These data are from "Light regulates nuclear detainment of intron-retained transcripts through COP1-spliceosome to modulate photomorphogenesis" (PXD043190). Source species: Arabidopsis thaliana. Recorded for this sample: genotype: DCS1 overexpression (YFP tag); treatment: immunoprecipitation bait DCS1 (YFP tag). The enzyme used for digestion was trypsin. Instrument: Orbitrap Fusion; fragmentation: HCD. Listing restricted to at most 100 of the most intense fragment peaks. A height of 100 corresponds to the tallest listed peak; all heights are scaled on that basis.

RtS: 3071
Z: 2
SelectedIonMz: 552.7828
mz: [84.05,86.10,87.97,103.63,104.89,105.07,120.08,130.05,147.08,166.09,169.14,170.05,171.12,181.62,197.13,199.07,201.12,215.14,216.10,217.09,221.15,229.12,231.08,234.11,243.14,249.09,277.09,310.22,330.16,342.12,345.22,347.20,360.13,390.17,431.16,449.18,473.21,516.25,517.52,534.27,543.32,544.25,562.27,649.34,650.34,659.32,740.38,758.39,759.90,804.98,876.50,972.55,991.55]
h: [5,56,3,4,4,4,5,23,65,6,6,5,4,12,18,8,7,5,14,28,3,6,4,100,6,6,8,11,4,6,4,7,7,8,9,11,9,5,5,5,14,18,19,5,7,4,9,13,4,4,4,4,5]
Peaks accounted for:
147.08  y1 +Q
234.11  y2 +S
347.20  y3 +I
543.32  y5 +PV
243.14  b2 +IE
390.17  b3 +M[Oxidation]
562.27  b5 +TA
659.32  b6 +P
758.39  b7 +V
130.05  y1-NH3
216.10  y2-H2O
217.09  y2-NH3
473.21  b4-H2O
544.25  b5-H2O
740.38  b7-H2O
215.14  a2
169.14  PV-CO internal
197.13  PV internal
201.12  IS internal
231.08  M[Oxidation]T-H2O internal
249.09  M[Oxidation]T internal
277.09  EM[Oxidation] internal
310.22  PVI internal
449.18  EM[Oxidation]TA internal
84.05  E-H2O immonium
86.10  L/I immonium
Shortlist:
  IEM[Oxidation]TAPVISQ (confidence 99%)
Elemental formula: C47H81N11O17S | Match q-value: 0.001 | Protein: (thale cress) hypothetical protein (AXX17_At1g17890, A0A178W6J0) | Location: 105-114 | Species: Arabidopsis thaliana | Residues the ladder does not order: I1-E2, T4-A5